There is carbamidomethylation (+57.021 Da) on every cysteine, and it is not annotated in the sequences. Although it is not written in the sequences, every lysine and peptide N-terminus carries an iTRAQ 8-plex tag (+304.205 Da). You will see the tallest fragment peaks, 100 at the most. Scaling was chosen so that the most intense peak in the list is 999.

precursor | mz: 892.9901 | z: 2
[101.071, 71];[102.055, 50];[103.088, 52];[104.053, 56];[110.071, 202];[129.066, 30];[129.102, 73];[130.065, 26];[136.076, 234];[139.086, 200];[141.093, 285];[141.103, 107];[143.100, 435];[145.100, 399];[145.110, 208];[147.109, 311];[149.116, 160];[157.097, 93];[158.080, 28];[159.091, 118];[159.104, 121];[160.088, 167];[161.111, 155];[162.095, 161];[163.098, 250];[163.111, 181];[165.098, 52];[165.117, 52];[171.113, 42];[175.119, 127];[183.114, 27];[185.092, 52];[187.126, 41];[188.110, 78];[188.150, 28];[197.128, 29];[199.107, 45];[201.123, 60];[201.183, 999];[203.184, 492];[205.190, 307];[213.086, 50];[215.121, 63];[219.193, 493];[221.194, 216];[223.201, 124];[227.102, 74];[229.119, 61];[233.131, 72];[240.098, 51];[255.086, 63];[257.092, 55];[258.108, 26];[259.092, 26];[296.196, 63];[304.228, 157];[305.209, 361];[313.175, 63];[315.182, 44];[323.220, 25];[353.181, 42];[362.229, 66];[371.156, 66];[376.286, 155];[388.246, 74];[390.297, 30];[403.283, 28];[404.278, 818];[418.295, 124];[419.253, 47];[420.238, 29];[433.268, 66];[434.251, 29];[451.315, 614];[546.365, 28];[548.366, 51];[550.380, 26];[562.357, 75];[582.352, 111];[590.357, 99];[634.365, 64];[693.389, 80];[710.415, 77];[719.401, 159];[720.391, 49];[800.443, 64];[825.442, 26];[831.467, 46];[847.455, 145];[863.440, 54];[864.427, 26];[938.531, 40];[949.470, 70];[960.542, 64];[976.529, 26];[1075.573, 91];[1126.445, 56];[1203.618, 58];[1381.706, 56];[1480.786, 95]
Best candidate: VWEQIDQMK
Est. probability: 0.99
Other possibilities: none
Formula: C66[13C]14H129N19[15N]2O22S | Matched intensity: 26% | Bond coverage: 8 of 8 | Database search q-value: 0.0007 | Protein match: Cytoplasmic dynein 1 heavy chain 1 (DYNC1H1, Q14204) | Location: 1339-1347 | Species: Homo sapiens | Neutral mass: 1783.966 Da
What each peak is: [(101.071, "Q immonium"), (102.055, "E immonium"), (104.053, "M immonium"), (159.091, "W immonium"), (305.209, "intact tag"), (376.286, "a1"), (404.278, "b1"), (451.315, "y1"), (562.357, "a2"), (582.352, "y2"), (590.357, "b2"), (693.389, "y3-NH3"), (710.415, "y3"), (719.401, "b3"), (825.442, "y4"), (847.455, "b4"), (938.531, "y5"), (960.542, "b5"), (1075.573, "b6"), (1203.618, "b7"), (1381.706, "y8")]

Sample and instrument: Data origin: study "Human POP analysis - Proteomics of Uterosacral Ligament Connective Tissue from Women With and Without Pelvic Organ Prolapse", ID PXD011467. Sample organism: Homo sapiens. The sample: material: uterosacral ligament connective tissue. enzyme=trypsin. The instrument used was Q Exactive.